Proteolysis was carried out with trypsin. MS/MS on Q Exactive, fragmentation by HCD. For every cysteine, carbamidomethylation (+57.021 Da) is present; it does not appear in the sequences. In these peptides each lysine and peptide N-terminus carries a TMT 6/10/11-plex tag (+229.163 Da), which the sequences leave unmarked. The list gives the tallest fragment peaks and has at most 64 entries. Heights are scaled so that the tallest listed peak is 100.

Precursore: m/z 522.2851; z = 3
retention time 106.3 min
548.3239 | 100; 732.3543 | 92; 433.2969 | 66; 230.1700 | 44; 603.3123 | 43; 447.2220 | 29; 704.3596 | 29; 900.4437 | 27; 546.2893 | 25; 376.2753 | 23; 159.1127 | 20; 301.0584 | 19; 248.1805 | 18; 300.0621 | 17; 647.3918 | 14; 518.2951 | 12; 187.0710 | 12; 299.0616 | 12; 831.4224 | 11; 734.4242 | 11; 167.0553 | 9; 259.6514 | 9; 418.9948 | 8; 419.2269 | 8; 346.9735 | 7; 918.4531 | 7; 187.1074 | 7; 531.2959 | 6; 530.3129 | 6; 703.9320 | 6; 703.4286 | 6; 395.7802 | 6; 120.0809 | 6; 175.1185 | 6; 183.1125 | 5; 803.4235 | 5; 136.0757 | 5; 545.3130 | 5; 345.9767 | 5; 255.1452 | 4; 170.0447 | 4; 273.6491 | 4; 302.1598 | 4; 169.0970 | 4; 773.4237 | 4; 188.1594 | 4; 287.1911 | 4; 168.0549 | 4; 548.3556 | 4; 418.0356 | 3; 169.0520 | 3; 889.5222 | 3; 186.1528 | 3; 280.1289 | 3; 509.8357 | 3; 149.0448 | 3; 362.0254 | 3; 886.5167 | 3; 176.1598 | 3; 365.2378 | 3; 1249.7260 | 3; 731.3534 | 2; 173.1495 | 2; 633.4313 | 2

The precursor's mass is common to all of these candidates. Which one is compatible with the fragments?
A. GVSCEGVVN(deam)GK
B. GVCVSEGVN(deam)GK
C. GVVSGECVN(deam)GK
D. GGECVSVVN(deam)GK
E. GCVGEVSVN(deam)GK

Candidate E.

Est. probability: 99%
What each peak is:
y1 +K 376.28
y2 +G 433.30
y3 +N(deam) 548.32
y4 +V 647.39
y5 +S 734.42
b1 +G 287.19
b2 +C 447.22
b3 +V 546.29
b4 +G 603.31
b5 +E 732.35
b6 +V 831.42
b7 +S 918.45
y3-18 530.31
y3-17 531.30
b7-18 900.44
a2 419.23
a3 518.30
a5 704.36
a6 803.42
internal-VS-28 159.11
internal-VS-18 169.10
internal-GE 187.07
internal-VS 187.11
tag ion 230.17